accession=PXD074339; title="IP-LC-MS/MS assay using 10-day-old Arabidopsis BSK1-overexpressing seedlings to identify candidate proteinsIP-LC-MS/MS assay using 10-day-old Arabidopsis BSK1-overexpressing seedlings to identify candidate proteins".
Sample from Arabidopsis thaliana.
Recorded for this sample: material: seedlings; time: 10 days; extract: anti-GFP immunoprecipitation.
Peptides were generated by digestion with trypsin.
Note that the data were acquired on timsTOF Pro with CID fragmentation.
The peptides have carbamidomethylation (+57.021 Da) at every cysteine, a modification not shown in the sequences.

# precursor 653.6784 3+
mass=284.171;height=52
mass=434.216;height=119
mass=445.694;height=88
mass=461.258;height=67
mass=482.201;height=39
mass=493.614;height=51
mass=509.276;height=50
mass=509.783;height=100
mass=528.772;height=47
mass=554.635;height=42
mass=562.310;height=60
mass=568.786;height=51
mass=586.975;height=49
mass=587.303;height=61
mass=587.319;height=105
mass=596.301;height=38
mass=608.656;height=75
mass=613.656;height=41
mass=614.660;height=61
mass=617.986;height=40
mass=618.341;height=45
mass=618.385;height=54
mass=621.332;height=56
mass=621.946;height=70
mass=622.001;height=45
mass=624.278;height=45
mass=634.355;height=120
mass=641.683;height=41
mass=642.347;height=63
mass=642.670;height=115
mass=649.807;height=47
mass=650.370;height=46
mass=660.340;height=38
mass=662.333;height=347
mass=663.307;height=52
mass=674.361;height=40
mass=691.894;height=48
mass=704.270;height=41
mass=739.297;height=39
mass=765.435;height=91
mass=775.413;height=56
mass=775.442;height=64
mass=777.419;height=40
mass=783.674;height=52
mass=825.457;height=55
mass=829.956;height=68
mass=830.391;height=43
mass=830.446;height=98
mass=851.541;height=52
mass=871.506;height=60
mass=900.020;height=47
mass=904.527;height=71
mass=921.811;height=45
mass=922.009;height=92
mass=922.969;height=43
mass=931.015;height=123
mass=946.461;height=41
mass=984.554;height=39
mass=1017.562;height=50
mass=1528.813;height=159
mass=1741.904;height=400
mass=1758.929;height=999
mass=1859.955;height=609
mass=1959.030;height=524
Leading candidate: VTTEFNHINKLDLVCR
How sure: 99%
PTMs: only the fixed ones
Chemical formula: C85H139N25O26S
Calculated monoisotopic mass: 1958.0044 Da
Precursor error: +4.6 ppm
Explained intensity: 54%
Backbone bonds with an ion: 9 of 15
Peak labels: 1758.929 is y(14)+, 1859.955 is y(15)+, 1959.030 is precursor+, 1741.904 is y(14)-NH3+, 662.333 is y(5)+, 1528.813 is y(12)+, 634.355 is y(10)++, 434.216 is y(3)+, 775.413 is y(6)+, 509.276 is y(8)++, 1017.562 is y(8)+, 586.975 is y(14)+++, 528.772 is b(9)++